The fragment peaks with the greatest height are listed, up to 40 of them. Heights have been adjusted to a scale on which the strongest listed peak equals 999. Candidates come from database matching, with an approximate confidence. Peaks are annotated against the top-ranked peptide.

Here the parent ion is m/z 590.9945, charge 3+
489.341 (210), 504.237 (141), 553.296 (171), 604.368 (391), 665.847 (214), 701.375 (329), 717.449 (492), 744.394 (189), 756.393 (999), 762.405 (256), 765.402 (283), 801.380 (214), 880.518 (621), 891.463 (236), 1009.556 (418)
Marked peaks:
- 489.341: y4+
- 604.368: y5+ +D
- 717.449: y6+ +L
- 880.518: y7+ +Y
- 1009.556: y8+ +E
- 665.847: y11++ +GTY
- 701.375: y12++ +A
- 765.402: y13++ +Q
- 553.296: y14+++ +K
- 762.405: b7+
- 891.463: b8+ +E
- 756.393: y13-H2O++
- 744.394: b7-H2O+
First choice: LKQAGTYEYLDKITK (confidence 0.99)
Modifications: none
Monoisotopic mass: 1769.9564 Da
Mass error: +3.0 ppm
Share of listed intensity explained: 93%
Bonds covered: 9 of 14
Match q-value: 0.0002
Observed mass: 1769.962 Da
Order taken from the database: G5-Y7, K12-K15

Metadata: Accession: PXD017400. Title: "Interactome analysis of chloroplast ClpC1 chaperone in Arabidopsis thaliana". Origin (species): Arabidopsis thaliana. Sample conditions: material: rosette leaf, StrepTactin affinity eluate. The proteins had been digested by trypsin. The spectra were recorded on Q Exactive.